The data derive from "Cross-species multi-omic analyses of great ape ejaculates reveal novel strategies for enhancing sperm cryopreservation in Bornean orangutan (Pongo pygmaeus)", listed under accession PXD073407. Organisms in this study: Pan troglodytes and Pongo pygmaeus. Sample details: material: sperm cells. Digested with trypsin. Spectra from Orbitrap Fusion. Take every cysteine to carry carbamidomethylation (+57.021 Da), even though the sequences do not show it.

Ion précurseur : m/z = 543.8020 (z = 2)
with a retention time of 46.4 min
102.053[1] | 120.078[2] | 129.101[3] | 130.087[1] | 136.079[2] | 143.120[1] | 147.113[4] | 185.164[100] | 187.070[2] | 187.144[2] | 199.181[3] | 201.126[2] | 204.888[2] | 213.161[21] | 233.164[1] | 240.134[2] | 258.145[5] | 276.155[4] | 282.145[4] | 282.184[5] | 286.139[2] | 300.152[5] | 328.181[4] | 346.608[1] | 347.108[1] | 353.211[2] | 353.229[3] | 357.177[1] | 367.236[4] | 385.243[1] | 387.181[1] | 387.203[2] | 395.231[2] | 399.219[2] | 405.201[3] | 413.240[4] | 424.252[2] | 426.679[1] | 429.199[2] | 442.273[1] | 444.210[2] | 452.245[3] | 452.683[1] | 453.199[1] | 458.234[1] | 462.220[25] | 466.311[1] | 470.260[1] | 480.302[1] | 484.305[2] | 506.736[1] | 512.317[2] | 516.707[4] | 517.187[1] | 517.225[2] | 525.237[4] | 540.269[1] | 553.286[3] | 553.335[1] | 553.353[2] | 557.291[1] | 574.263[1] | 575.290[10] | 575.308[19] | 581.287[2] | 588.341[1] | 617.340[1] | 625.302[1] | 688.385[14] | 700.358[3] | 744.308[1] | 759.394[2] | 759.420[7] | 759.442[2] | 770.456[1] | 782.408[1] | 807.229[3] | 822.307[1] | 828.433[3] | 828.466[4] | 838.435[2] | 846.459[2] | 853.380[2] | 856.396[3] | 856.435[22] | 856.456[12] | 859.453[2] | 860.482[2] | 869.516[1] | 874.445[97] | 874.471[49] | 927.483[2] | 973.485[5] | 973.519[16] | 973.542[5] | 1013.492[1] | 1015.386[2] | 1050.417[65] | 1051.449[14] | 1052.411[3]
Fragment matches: 147.113: y1, 276.155: y2, 405.201: y3, 462.220: y4, 575.308: y5, 688.385: y6, 759.420: y7, 874.445: y8, 973.519: y9, 213.161: b2, 328.181: b3, 399.219: b4, 512.317: b5, 129.101: y1-H2O, 130.087: y1-NH3, 258.145: y2-H2O, 387.181: y3-H2O, 444.210: y4-H2O, 557.291: y5-H2O, 856.435: y8-H2O, 185.164: a2, 187.070: int. S(fo)A, 282.145: int. S(fo)AL-H2O, 286.139: int. VS(fo)A, 300.152: int. S(fo)AL, 413.240: int. S(fo)ALI, 429.199: int. IGEE, 102.053: Imm-E
Candidate: LVS(fo)ALIGEEK, probability 0.90
Modified residues: formylation on S3 | Share of listed intensity explained: 56% | Cleavages seen: 9 of 9 | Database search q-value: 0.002 | Observed mass: 1085.589 Da